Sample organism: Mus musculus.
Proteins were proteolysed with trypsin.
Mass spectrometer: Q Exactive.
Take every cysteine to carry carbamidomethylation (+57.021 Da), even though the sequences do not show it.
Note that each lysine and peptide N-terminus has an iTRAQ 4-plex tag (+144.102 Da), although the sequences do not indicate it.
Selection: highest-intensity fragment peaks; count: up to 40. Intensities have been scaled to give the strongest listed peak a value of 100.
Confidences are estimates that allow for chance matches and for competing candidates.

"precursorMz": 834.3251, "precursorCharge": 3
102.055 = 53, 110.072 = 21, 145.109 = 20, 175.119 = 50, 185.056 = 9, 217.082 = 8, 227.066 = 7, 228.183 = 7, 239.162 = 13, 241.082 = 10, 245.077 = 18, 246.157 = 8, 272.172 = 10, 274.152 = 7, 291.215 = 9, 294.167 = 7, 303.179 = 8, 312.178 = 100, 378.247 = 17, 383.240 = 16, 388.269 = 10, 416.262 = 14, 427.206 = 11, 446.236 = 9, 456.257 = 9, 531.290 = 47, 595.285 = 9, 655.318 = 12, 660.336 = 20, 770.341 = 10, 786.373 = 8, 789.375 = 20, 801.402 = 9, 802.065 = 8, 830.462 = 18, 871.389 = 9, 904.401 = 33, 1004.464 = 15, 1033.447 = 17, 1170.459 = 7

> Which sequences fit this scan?
GTLDEEDEEADS[+79.9663]DTDDIDHR
Certainty: good
Not ruled out: n/a

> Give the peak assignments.
312.178 [y2]; 102.055 [immonium E]; 175.119 [y1]; 531.290 [b4]; 904.401 [b7]; 110.072 [immonium H]; 789.375 [b6]; 660.336 [b5]; 145.109 [whole tag]; 245.077 [int DE]; 1033.447 [b8]; 416.262 [b3]; 655.318 [y5]; 427.206 [y3]; 388.269 [a3]; 770.341 [y6]; 871.389 [y7]; 303.179 [b2]; 217.082 [int DT]; 1170.459 [y10-H3PO4]; 227.066 [int DE-H2O]; 294.167 [y2-H2O]

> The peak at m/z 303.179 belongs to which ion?
m/z 303.179 is due to b2, that is, the first 2 residues (GT), charge 1+.

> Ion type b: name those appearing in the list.
b2, b3, b4, b5, b6, b7 and b8.

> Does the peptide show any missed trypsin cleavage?
No site was missed.

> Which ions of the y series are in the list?
y1, y2, y3, y5, y6 and y7.